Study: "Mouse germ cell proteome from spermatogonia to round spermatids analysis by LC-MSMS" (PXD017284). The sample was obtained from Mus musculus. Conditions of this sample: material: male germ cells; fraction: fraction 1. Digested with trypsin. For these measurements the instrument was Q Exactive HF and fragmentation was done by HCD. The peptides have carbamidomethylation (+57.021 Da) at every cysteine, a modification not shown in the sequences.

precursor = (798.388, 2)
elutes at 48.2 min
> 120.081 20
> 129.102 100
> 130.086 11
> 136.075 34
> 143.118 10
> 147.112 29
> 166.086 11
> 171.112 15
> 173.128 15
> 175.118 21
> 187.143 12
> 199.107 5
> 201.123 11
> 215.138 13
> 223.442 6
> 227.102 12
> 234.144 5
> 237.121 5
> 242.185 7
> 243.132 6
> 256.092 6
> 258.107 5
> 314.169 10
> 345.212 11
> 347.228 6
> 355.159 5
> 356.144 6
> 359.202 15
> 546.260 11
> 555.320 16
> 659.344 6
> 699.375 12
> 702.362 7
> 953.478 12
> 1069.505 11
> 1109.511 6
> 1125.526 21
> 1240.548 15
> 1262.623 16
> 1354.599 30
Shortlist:
- LKNN[Deamidated]GDFFIANEGR: 98%
Mods: deamidation on N4 | Elemental formula: C70H106N20O23 | Share of listed intensity explained: 25% | Bonds covered: 7 of 13 | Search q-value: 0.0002 | Protein match: Microspherule protein 1 (Mcrs1, Q99L90) | Taxon: Mus musculus | Measured neutral mass: 1594.761 Da | Order taken from the database: L1-K2, G5-D6, A10-G13
Peak labels: 120.081 is immonium F; 175.118 is y1; 242.185 is b2; 546.260 is y5; 659.344 is y6; 953.478 is y8; 1125.526 is y10; 1240.548 is y11; 1354.599 is y12